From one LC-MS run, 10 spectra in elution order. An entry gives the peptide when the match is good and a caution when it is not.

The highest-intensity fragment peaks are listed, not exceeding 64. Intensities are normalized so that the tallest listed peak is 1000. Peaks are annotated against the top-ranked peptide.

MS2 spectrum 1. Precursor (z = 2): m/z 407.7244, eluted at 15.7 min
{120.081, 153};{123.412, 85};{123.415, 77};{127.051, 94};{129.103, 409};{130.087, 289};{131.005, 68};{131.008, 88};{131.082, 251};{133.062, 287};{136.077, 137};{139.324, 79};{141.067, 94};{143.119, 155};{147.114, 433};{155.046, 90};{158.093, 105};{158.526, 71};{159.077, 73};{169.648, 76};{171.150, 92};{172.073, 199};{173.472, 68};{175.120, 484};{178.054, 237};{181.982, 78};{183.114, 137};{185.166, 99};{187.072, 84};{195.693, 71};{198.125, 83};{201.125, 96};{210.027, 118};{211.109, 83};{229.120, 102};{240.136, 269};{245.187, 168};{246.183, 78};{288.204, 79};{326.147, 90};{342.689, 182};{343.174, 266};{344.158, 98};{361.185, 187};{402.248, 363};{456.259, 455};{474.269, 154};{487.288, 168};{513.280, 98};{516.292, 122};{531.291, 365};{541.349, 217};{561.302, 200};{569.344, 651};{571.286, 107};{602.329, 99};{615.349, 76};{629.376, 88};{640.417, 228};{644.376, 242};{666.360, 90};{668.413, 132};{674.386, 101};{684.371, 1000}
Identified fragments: -
Best hit: no peptide assigned

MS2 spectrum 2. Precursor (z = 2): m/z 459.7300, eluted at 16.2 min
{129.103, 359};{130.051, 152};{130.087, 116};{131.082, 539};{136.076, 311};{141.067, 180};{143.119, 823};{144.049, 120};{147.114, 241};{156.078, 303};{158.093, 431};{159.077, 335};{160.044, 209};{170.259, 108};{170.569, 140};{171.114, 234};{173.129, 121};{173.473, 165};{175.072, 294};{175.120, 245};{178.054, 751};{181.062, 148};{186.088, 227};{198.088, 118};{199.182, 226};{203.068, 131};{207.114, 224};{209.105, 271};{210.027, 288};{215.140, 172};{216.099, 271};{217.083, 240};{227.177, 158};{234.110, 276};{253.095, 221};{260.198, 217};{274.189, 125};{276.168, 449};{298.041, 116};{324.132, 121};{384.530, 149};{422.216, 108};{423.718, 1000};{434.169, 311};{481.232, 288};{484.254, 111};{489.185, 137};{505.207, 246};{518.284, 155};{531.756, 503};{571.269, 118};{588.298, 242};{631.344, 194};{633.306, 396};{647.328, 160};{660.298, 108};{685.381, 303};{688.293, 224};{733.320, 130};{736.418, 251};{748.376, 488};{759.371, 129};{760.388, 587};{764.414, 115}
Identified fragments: y6 at 760.388; a2 at 131.082; y1-H2O at 129.103; b2 at 159.077; y1 at 147.114; y2 at 260.198; y5 at 631.344; b2-H2O at 141.067; y1-NH3 at 130.087
Best hit: SAEQENLK
Confidence: toss-up

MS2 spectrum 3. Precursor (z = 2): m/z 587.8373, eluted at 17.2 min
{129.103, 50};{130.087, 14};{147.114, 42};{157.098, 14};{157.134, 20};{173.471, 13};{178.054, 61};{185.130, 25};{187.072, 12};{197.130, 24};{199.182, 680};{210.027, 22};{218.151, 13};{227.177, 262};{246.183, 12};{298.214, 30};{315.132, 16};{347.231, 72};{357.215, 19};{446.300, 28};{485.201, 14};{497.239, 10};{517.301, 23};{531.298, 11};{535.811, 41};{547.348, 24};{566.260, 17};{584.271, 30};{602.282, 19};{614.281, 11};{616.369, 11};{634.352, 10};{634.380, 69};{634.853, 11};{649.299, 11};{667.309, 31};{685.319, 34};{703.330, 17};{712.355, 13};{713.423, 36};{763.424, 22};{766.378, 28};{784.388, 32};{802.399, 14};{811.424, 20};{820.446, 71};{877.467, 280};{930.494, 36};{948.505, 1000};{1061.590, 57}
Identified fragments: -
Best hit: unknown

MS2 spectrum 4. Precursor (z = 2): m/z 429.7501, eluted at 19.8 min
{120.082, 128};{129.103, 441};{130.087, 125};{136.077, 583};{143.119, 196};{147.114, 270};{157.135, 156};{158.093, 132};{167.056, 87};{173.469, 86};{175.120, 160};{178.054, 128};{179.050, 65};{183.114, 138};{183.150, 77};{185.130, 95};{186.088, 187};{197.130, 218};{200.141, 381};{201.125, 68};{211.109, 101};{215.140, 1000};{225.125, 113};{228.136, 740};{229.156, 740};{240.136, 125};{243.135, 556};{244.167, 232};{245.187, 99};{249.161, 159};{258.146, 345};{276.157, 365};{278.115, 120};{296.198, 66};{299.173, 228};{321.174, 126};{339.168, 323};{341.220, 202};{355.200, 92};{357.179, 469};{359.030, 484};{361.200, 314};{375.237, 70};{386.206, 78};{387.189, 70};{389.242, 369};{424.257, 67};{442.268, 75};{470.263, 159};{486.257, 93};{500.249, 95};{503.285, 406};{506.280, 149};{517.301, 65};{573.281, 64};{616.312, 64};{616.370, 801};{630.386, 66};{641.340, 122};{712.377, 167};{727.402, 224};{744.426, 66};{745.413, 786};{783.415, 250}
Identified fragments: a2 at 215.140; y5 at 616.370; y6 at 745.413; b2 at 243.135; int EIN at 357.179; y1-H2O at 129.103; y4 at 503.285; y3 at 389.242; y2 at 276.157; y2-H2O at 258.146; int EIN-H2O at 339.168; y1 at 147.114; y6-H2O at 727.402; int INL at 341.220; b4 at 470.263; y1-NH3 at 130.087; b2-H2O at 225.125; y4-NH3 at 486.257; a4 at 442.268
Best hit: IEINLEK
Confidence: very likely
Backbone bonds with an ion: 6 of 6 | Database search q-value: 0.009 | Protein: Cysteine--tRNA ligase (cysS, Q1PXJ6)

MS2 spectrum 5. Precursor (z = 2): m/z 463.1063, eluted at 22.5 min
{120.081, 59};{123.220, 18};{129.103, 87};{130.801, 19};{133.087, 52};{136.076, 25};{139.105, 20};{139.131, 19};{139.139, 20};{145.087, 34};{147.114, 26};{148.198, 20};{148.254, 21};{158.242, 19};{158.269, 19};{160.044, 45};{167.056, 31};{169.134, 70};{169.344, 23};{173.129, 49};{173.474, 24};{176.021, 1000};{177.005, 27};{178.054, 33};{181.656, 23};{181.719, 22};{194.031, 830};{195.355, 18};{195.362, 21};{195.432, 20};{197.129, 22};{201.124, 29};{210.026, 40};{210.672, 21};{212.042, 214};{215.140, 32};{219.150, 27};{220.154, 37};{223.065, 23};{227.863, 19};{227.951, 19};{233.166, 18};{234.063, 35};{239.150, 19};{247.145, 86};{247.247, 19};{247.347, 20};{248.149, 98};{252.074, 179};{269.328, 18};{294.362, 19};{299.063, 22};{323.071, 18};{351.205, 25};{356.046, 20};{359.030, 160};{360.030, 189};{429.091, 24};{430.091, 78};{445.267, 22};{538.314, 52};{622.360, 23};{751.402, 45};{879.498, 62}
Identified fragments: -
Best hit: no peptide assigned

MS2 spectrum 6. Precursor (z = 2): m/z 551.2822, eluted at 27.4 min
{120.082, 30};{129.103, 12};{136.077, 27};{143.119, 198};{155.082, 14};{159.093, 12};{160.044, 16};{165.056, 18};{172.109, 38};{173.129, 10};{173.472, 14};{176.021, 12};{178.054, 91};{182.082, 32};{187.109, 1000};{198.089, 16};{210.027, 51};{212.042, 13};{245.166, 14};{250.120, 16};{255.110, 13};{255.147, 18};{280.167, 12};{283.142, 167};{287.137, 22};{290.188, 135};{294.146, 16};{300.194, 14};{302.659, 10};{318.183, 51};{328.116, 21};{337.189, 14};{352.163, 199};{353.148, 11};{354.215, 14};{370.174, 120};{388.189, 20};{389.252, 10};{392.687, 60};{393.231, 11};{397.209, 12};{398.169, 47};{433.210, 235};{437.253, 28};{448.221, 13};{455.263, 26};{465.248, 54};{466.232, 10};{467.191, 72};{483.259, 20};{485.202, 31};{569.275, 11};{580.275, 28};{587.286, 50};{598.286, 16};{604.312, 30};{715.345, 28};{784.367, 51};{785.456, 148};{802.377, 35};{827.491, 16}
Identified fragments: -
Best hit: no confident match

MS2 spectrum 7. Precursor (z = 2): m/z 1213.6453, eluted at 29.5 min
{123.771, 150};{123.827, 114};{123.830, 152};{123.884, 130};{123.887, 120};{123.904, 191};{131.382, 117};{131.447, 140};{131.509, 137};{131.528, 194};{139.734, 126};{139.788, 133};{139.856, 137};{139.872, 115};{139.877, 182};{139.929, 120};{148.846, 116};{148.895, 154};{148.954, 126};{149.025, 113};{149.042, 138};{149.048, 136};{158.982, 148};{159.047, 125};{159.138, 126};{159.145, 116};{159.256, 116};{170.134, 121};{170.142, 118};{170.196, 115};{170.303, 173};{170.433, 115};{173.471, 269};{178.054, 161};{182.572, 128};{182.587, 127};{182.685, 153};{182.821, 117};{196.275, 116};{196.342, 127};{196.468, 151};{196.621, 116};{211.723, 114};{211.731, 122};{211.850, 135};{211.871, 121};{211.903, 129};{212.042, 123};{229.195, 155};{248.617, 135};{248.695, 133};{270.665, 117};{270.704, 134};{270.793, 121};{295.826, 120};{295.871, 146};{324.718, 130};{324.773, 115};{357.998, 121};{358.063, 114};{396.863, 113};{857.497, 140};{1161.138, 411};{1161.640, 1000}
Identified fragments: -
Best hit: no reliable match

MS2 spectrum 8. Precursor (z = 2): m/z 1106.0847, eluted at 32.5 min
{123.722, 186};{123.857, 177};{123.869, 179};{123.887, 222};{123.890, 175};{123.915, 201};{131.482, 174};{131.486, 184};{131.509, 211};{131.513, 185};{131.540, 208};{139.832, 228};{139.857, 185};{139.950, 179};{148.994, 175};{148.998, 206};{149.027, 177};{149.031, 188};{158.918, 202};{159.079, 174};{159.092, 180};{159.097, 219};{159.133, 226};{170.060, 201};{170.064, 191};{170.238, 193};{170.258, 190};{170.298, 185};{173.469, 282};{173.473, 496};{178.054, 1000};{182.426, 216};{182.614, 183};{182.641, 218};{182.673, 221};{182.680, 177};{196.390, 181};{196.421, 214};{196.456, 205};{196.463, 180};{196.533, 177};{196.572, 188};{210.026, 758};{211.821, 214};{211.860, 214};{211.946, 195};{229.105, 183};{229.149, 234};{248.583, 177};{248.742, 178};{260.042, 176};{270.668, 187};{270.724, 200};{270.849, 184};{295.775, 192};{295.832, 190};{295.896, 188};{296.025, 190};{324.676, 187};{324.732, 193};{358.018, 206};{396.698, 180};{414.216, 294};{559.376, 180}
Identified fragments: -
Best hit: no reliable match

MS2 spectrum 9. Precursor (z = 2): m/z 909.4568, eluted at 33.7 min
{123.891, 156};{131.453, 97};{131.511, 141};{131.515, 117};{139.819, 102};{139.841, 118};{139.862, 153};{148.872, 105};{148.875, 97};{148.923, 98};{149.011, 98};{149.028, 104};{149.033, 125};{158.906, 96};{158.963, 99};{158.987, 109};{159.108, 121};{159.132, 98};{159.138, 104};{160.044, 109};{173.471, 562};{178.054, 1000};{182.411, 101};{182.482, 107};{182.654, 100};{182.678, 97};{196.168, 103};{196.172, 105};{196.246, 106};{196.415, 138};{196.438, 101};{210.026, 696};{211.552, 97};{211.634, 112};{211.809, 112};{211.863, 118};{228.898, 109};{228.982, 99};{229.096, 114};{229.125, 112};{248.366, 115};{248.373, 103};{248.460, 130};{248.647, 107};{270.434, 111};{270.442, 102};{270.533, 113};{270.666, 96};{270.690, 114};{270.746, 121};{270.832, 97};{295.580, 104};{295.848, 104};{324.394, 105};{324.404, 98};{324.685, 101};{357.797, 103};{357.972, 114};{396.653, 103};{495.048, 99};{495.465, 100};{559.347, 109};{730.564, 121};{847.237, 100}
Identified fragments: -
Best hit: none found

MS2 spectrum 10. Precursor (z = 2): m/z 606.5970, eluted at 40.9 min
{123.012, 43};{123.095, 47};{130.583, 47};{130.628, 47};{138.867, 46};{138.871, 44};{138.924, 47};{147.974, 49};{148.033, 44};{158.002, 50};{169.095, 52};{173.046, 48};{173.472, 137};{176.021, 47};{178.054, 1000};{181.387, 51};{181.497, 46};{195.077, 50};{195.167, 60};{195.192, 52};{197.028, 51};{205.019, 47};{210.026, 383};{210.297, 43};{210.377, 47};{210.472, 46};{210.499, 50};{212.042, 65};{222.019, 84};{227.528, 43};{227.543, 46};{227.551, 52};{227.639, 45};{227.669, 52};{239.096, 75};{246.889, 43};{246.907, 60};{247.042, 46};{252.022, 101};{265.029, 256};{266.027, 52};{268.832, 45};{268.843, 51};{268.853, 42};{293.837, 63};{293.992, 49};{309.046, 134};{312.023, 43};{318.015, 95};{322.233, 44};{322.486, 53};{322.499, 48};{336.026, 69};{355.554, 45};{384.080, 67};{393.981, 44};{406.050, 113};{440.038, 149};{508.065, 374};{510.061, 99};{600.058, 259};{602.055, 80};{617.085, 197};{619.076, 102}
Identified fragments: -
Best hit: no peptide assigned

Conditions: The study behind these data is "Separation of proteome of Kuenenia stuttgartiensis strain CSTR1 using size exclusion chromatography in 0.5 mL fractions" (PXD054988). The analysed material came from Candidatus Kuenenia stuttgartensis. Cell extract of the anammox bacterium Kuenenia stuttgartiensis strain CSTR1 was separated by size exclusion chromatography into 0.5 mL fractions. Each fraction and the crude extract were analysed by shotgun proteomics to map protein elution profiles. The sample: run type: fraction series; strain: CSTR1; material: cell extract; extract: size exclusion fraction F17 (0.5 mL); fraction: F17. Enzymatic digestion was performed using trypsin. Instrument and fragmentation method: Orbitrap Fusion, HCD.